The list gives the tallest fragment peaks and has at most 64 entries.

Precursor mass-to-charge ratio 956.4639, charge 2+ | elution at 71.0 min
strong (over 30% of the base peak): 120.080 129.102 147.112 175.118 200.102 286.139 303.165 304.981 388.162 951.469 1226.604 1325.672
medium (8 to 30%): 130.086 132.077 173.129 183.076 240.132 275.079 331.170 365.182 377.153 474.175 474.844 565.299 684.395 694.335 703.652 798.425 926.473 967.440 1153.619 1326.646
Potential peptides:
#1 AQNC[+57.0215]LVFQGTVESISMK	99%
Mods: carbamidomethylation on C4 | Formula: C81H134N22O27S2 | Error: -5.1 ppm | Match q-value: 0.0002 | Source protein: Structural maintenance of chromosomes protein 1B (Smc1b, Q920F6) | Residues: 130-146 | Order not shown by the fragments: A1-Q2, N3-C4, F7-Q8, G9-V11, S13-I14, S15-M16
Peak assignments:
mz,ion
147.112,y1
365.182,y3
565.299,y5
694.335,y6
951.469,y9
1226.604,y11
1325.672,y12
200.102,b2
474.175,b4
129.102,y1-H2O
130.086,y1-NH3
183.076,b2-NH3
275.079,internal NC[+57.0215]
388.162,internal NC[+57.0215]L
120.080,F immonium

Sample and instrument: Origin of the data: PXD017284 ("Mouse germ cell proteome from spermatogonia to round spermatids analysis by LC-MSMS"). Sampled organism(s): Mus musculus. Proteomic profiling of mouse male germ cells isolated at nine sub-stages of spermatogenesis, from spermatogonia through meiosis to round spermatids. Each sample's peptides were split into five high-pH fractions and each fraction was analysed three times. Recorded for this sample: material: male germ cells; fraction: fraction 4. Digested with trypsin. MS/MS on Q Exactive HF, fragmentation by HCD.